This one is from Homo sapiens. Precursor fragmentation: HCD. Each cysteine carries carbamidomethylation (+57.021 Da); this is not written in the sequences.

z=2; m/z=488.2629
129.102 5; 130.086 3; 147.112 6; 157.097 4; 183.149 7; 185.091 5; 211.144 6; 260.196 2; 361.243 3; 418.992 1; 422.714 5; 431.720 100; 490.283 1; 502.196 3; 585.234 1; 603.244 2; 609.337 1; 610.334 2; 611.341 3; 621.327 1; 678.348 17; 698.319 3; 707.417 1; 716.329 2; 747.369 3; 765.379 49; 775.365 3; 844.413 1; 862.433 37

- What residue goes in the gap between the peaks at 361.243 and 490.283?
  Gap of 129.040 observed, consistent with residue mass 129.043 for glutamate (E).

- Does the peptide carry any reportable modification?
  No reportable modification.

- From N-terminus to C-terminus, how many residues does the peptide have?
  Residue count: 9.

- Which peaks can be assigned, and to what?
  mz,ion
129.102,y(1)-H2O
130.086,y(1)-NH3
147.112,y(1)
157.097,PS-CO internal
183.149,a(2)
185.091,PS internal
211.144,b(2)
260.196,y(2)
361.243,y(3)
422.714,y(8)-H2O++
431.720,y(8)++
490.283,y(4)
502.196,PSGME internal
603.244,PSGMET internal
621.327,y(5)
678.348,y(6)
698.319,b(7)-H2O
716.329,b(7)
747.369,y(7)-H2O
765.379,y(7)
862.433,y(8)

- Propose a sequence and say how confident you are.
  IPSGMETLK
Reliability: almost certain

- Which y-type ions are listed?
  y1, y2, y3, y4, y5, y6, y7 and y8.

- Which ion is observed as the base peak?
  Peak m/z 431.720 -> y(8)++: the last 8 residues (PSGMETLK), charge 2+.